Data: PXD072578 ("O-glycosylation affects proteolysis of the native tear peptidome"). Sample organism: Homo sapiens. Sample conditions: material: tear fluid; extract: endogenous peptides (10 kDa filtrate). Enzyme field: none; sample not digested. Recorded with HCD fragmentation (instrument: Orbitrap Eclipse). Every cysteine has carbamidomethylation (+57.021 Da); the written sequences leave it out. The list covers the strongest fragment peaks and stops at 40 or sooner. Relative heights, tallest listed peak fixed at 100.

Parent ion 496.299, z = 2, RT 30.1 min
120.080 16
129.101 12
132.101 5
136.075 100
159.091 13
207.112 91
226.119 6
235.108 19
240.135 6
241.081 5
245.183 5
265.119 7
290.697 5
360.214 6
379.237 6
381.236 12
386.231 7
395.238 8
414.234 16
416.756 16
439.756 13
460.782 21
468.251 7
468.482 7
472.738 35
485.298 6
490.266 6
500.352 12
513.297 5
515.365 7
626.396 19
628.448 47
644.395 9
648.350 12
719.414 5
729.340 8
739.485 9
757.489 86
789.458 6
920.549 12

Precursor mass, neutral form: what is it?
990.583 Da, from (m/z − 1.00728) × 2.

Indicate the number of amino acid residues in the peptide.
The peptide is 8 residues long.

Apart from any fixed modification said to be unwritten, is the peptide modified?
Nope.

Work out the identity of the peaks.
132.101 → y1
245.183 → y2
500.352 → y4
628.448 → y5
757.489 → y6
920.549 → y7
460.782 → y7²⁺
235.108 → b2
648.350 → b5
739.485 → y6-H2O
207.112 → a2
136.075 → Imm-Y

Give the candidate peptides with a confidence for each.
AYEKRVLI [very high]